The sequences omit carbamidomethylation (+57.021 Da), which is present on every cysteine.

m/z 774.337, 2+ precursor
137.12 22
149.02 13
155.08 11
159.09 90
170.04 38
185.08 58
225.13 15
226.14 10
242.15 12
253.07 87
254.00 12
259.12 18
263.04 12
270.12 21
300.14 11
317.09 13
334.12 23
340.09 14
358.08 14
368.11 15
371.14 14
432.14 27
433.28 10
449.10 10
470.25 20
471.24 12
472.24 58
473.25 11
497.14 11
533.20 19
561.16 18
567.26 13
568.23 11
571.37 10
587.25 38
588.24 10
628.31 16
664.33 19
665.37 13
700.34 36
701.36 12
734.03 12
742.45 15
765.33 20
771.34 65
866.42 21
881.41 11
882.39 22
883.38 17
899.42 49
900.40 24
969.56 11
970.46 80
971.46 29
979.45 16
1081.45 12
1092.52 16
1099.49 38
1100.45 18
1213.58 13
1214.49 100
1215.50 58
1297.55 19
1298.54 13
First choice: WM(+15.99)DEAQALDTADR(+10.01) - very high, 99%
Mods: oxidation on M2 and a heavy SILAC label on R13; Formula: C57[13C]6H96N14[15N]4O25S; Monoisotopic mass: 1546.6597 Da; Matched intensity: 51%; Bonds covered: 11 of 12; From protein: N-alpha-acetyltransferase 15, NatA auxiliary subunit (NAA15, Q9BXJ9); Protein positions: 430-442; Species: Homo sapiens; Order not fixed by the main ion series: W1-M2
Assigned peaks:
185.08  y1
300.14  y2
334.12  b2
371.14  y3
449.10  b3
472.24  y4
473.25  y4 M+1
587.25  y5
588.24  y5 M+1
700.34  y6
701.36  y6 M+1
765.33  prec-H2O++
771.34  y7
881.41  y8-H2O
882.39  y8-NH3
899.42  y8
900.40  y8 M+1
970.46  y9
971.46  y9 M+1
1081.45  y10-H2O
1099.49  y10
1100.45  y10 M+1
1214.49  y11
1215.50  y11 M+1

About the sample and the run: Sample: Homo sapiens. Analysis was carried out on Orbitrap Fusion. Fragment m/z values are accurate only to about 0.5.